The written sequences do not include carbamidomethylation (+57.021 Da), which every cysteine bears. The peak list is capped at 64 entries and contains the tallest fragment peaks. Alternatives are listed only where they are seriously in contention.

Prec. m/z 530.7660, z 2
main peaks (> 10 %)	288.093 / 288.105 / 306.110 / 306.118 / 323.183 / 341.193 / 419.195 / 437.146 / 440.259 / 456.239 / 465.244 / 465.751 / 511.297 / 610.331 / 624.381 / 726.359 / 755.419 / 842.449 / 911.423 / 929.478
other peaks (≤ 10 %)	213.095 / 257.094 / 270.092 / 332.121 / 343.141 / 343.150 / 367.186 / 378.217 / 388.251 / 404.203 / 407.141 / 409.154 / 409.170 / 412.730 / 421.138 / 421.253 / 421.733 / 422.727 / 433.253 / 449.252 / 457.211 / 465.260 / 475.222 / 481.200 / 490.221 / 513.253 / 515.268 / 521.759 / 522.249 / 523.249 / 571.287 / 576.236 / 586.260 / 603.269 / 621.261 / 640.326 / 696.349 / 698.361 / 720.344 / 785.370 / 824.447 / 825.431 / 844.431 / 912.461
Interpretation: MSSMLAVHGK
Reliability: 0.99
Modified residues: none | Chemical formula: C44H77N13O13S2 | Theoretical neutral mass: 1059.5205 Da | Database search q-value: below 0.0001 | Protein: beta-N-acetylhexosaminidase (Amuc_2019, B2UP58) | Species: Akkermansia muciniphila | Observed mass: 1059.517 Da | Order not fixed by the main ion series: H8-K10
Fragment ions: 341.193 [y3], 440.259 [y4], 511.297 [y5], 624.381 [y6], 755.419 [y7], 378.217 [y7²⁺], 842.449 [y8], 421.733 [y8²⁺], 929.478 [y9], 465.244 [y9²⁺], 306.110 [b3], 437.146 [b4], 621.261 [b6], 720.344 [b7], 323.183 [y3-H2O], 824.447 [y8-H2O], 825.431 [y8-NH3], 412.730 [y8-H2O²⁺], 912.461 [y9-NH3], 456.239 [y9-H2O²⁺], 288.105 [b3-H2O], 603.269 [b6-H2O], 409.154 [a4], 521.759 [prec-H2O²⁺], 522.249 [prec-NH3²⁺], 419.195 [internal SSML], 421.253 [internal LAVH]

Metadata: In terms of species, the sample is from Akkermansia muciniphila ATCC BAA-835. Recorded for this sample: strain: ATCC BAA-835; treatment: monoculture; medium: BHI base medium; material: cell pellet; time: 24 h. Digested with trypsin. The mass spectrometer was timsTOF Pro.